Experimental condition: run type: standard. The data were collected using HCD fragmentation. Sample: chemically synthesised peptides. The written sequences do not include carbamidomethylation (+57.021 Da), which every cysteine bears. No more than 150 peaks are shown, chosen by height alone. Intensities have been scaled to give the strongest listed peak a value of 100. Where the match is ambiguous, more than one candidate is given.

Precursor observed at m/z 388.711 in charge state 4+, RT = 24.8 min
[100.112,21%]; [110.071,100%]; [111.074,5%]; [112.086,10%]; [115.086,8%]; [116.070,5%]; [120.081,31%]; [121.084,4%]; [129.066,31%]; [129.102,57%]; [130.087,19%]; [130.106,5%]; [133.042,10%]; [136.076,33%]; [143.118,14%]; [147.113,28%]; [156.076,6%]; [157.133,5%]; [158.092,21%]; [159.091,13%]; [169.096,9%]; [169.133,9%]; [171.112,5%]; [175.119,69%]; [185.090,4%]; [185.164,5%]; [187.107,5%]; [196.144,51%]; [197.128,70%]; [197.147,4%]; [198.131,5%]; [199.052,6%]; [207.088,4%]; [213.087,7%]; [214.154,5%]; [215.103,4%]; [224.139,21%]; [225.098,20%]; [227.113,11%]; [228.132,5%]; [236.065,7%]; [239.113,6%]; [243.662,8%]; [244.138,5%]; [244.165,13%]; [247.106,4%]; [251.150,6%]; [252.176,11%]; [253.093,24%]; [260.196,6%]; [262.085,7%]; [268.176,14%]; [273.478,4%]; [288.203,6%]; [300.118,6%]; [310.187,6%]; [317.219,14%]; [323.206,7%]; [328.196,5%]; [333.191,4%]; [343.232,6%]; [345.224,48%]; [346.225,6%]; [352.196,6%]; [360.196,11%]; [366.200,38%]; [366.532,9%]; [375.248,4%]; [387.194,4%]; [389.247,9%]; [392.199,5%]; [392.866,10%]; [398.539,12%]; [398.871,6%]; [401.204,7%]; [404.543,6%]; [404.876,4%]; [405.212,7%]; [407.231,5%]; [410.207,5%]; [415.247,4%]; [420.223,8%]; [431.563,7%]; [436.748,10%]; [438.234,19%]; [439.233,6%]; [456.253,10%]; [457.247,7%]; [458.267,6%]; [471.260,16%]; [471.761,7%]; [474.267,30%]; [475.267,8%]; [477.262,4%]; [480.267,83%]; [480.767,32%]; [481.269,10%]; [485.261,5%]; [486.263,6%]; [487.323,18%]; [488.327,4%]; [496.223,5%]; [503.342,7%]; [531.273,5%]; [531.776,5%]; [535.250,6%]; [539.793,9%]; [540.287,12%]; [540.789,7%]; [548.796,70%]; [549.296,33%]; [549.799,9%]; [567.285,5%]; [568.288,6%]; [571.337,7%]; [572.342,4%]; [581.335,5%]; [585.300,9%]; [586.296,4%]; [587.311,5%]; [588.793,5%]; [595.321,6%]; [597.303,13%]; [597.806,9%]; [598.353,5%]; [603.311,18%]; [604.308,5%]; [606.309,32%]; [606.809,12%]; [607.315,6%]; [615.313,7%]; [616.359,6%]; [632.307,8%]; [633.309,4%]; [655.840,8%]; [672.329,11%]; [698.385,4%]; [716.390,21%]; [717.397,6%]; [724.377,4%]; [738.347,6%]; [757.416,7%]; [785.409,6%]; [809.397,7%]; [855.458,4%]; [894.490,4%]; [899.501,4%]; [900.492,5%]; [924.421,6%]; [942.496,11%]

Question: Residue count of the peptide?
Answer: Residue count: 13.

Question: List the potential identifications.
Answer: QIVDHSRLEEGIR
Conf.: 99%

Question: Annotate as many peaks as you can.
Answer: 110.071: Imm-H, 111.074: Imm-H iso1, 112.086: Imm-R-NH3, 143.118: int GI-CO, 158.092: y1-NH3, 171.112: int GI, 175.119: y1, 187.107: int VD-CO, 207.088: int HS-H2O, 214.154: a2, 215.103: int VD, 224.139: b2-H2O, 225.098: int HS, 244.138: int SR, 253.093: int DH, 288.203: y2, 323.206: b3-H2O, 328.196: y3-NH3, 345.224: y3, 346.225: y3 iso1, 360.196: b9+++, 366.200: y9+++, 366.532: y9+++ iso1, 404.543: y10+++, 404.876: y10+++ iso1, 405.212: y10+++ iso2, 410.207: b7-NH3++, 436.748: y7++, 438.234: b4-H2O, 439.233: b4-H2O iso1, 456.253: y4-H2O, 471.260: y8-H2O++, 471.761: y8-H2O++ iso1, 474.267: y4, 475.267: y4 iso1, 480.267: y8++, 480.767: y8++ iso1, 481.269: y8++ iso2, 486.263: int SRLE, 496.223: int DHSR, 531.273: b9-NH3++, 531.776: b9-NH3++ iso1, 540.287: y9-NH3++, 540.789: y9-NH3++ iso1, 548.796: y9++, 549.296: y9++ iso1, 549.799: y9++ iso2, 585.300: y5-H2O, 597.303: y10-H2O++, 597.806: y10-H2O++ iso1, 603.311: y5, 606.309: y10++, 606.809: y10++ iso1, 607.315: y10++ iso2, 655.840: y11++, 698.385: y6-H2O, 716.390: y6, 717.397: y6 iso1, 942.496: y8-NH3

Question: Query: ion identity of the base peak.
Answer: It is Imm-H at m/z 110.071: the immonium ion of histidine.

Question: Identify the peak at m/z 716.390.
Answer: That's y6 at m/z 716.390, in other words the last 6 residues (LEEGIR), charge 1+.